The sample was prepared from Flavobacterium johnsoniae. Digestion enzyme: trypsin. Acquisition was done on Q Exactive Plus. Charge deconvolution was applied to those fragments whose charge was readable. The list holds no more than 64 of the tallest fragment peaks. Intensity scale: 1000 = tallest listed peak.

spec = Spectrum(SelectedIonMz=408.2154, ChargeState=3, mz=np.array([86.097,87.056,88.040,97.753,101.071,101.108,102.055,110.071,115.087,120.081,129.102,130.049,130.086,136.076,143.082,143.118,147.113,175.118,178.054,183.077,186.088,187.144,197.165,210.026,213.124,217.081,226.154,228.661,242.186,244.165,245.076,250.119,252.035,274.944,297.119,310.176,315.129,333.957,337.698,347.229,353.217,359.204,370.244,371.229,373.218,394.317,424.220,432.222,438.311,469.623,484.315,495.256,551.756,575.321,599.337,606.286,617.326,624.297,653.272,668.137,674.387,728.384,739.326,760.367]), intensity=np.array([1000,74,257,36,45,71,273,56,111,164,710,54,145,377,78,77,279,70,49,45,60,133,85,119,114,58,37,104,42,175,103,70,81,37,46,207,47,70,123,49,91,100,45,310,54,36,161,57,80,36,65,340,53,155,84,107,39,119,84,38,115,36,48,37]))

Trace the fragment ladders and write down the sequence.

With m/z 408.2154 and charge 3+, the precursor has a neutral mass of 1221.624 Da.

y-ion series, C-terminus onward, starting at 19.018 (water plus a proton):
y1 147.113: +128.095 = K
y2 310.176: +163.063 = Y
y3 424.220: +114.044 = N
y4 495.256: +71.036 = A
y5 624.297: +129.041 = E
y6 739.326: +115.029 = D
Intact peptide (MH+) less the final y ion: 483.31 = a gap, left open

Reading from the N-terminal end, the b series starts at a proton (1.007):
b2 242.186: +241.179 = tentatively K + L/I, order unknown
b3 371.229: +129.043 = E
b4 484.315: +113.086 = L/I
b5 599.337: +115.022 = D
b6 728.384: +129.047 = E

So far the sequence reads <241.179>ELDEANYK, with masses in place of the unread parts. Mass does not tell L from I, so L stands for either.

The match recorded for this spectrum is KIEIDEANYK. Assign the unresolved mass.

Gap 241.179 -> KI (241.179)
Total: 1221.624 Da calculated, 1221.624 Da from the precursor.

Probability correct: 99%
Assigned peaks:
immonium L/I 86.097
immonium N 87.056
immonium D 88.040
a1 101.108
immonium E 102.055
y1-H2O 129.102
y1-NH3 130.086
immonium Y 136.076
y1 147.113
AN internal 186.088
DE-CO internal 217.081
b2 242.186
DE internal 245.076
EAN-H2O internal 297.119
y2 310.176
EAN internal 315.129
b3-H2O 353.217
b3 371.229
y3 424.220
b4 484.315
y4 495.256
b5 599.337
y5-H2O 606.286
y5 624.297
b6 728.384
y6 739.326